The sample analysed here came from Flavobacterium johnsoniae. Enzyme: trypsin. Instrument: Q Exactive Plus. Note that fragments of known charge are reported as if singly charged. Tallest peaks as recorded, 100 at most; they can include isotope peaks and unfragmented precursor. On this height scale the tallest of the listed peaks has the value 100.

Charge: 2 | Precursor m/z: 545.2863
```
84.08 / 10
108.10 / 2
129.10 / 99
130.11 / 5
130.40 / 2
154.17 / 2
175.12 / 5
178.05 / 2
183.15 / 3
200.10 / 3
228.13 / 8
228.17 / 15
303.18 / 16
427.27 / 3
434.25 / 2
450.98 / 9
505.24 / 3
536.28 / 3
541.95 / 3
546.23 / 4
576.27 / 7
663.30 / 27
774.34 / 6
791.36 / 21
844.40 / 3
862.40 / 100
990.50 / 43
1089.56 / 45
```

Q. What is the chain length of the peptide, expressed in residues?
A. 11 residues.

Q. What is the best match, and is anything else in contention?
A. VKAQSASDAGR
Confidence in the match: high

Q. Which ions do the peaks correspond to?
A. imm(K-NH3) at 84.08, y1 at 175.12, internal AQ at 200.10, b2 at 228.17, y3 at 303.18, b4 at 427.27, y5 at 505.24, precursor-H2O++ at 536.28, y6 at 576.27, y7 at 663.30, y8-NH3 at 774.34, y8 at 791.36, y9 at 862.40, y10 at 990.50, precursor at 1089.56

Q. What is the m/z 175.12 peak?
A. m/z 175.12 represents y1, namely the last residue (R), charge 1+.

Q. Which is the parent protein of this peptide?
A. Periplasmic chaperone PpiD (SAMN05444388_101527, A0A1M6QR55), residues 669 to 679.

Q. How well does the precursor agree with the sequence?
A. Theory gives m/z 545.2860; the error is then +0.6 ppm.

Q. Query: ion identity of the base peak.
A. You are looking at y9 at m/z 862.40, which corresponds to the last 9 residues (AQSASDAGR), charge 1+.